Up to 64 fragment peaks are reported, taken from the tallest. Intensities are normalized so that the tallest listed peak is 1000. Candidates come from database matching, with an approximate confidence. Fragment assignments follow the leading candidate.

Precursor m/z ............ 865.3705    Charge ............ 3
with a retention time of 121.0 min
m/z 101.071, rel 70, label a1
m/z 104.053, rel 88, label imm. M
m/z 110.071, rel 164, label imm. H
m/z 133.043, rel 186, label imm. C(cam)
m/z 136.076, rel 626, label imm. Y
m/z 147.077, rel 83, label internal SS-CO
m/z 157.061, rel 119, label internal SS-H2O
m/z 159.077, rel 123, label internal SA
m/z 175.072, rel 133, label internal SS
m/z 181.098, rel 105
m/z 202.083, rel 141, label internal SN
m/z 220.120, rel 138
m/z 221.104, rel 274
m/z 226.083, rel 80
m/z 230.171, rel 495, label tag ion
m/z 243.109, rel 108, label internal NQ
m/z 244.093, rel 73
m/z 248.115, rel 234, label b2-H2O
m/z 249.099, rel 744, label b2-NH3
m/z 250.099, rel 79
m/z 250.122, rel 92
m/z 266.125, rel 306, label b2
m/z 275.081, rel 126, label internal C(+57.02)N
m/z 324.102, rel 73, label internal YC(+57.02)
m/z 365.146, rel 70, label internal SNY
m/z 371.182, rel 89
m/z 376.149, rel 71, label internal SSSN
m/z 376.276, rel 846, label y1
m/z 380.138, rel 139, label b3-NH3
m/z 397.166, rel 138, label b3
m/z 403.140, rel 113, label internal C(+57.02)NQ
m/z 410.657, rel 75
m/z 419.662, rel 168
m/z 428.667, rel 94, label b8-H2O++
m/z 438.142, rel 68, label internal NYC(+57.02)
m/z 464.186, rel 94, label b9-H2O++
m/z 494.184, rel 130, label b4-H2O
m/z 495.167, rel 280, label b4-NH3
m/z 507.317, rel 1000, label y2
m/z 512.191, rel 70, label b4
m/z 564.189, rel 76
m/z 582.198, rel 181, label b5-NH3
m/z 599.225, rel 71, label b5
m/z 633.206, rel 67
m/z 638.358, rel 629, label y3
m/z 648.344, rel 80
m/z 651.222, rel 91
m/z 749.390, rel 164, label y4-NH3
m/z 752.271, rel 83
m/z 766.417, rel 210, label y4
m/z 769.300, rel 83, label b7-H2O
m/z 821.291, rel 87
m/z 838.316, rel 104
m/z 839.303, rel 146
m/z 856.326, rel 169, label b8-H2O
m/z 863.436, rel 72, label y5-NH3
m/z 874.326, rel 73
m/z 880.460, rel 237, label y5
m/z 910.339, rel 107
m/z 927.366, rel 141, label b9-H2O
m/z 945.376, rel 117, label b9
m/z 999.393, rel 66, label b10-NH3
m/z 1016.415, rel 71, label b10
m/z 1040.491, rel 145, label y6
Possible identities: {"QHMDSSTSAASSSNYC(+57.02)NQMMK(+229.16)": 0.99}
Modifications: carbamidomethylation on C16 and a TMT 6/10/11-plex tag on K21
Theoretical neutral mass: 2593.0868 Da
Mass error: +1.1 ppm
Share of listed intensity explained: 82%
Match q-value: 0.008
From protein: Ribonuclease pancreatic (RNASE1, P61823)
Residues: 37-57
Stretches of unproven order: Q1-H2, S6-A9, S11-Y15

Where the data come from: Material from Mus musculus was analysed. The sample: strain: C3H/10T1/2; material: cell lysate; extract: 4xS1m aptamer RNA pulldown, RNase A eluate. Protease: trypsin. MS instrument: LTQ Orbitrap Elite | fragmentation: HCD.